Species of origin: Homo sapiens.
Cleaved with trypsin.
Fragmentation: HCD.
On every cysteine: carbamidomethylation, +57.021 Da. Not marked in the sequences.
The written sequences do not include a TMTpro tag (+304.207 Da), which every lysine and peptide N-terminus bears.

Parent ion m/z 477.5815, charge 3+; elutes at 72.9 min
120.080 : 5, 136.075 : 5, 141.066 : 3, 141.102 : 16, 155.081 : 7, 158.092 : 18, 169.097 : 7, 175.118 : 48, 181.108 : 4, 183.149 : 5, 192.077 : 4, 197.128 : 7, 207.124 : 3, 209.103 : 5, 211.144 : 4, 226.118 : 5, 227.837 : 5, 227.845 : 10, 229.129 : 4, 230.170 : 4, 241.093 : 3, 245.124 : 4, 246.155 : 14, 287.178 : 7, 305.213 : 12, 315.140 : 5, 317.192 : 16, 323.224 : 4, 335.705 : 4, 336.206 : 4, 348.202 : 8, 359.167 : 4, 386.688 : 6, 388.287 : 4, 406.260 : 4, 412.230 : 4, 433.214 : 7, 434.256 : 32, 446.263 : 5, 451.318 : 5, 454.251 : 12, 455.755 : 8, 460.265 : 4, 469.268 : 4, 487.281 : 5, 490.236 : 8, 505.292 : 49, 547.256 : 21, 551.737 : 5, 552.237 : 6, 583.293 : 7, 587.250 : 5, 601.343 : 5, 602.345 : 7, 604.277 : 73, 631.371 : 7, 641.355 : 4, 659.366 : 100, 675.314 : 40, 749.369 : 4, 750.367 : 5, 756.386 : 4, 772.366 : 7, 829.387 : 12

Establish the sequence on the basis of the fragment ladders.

The precursor m/z of 477.5815 at charge 3+ translates to a neutral mass of 1429.723 Da.

We read the y series from the C-terminus, starting from water plus a proton (19.018):
y1 175.118: +156.100 = R
y ion 433.214: +258.096 = a mass that would fit E + E
y ion 490.236: +57.022 = G
y ion 547.256: +57.020 = G
y ion 604.277: +57.021 = G
y ion 675.314: +71.037 = A
y ion 772.366: +97.052 = P
y ion 829.387: +57.021 = G
Last y ion to MH+: 601.34 = an unread stretch

b ladder as read from the N-terminus, with a proton (1.007) as the base:
b1 434.256: +433.249 = E with the terminal +304.21
b2 505.292: +71.036 = A
b3 602.345: +97.053 = P
b4 659.366: +57.021 = G

Combined: EAPGPAGGG(258.096 Da)R. These steps give only the mass of each gap.

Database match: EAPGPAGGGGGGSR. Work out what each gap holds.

GGGS weighs 258.096, for the gap of 258.096.
The peptide's calculated mass is 1429.723 Da.

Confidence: 99%
Fragment annotation: 659.366 b4; 604.277 y8; 505.292 b2; 175.118 y1; 675.314 y9; 434.256 b1; 547.256 y7; 158.092 y1-NH3; 141.102 int AP-CO; 305.213 intact tag; 829.387 y11; 490.236 y6; 155.081 int PG; 169.097 int AP; 602.345 b3; 772.366 y10; 433.214 y5; 631.371 a4; 386.688 y10^2; 226.118 int APG; 587.250 y8-NH3; 487.281 b2-H2O; 641.355 b4-H2O; 406.260 a1; 359.167 y4-NH3; 245.124 y2-NH3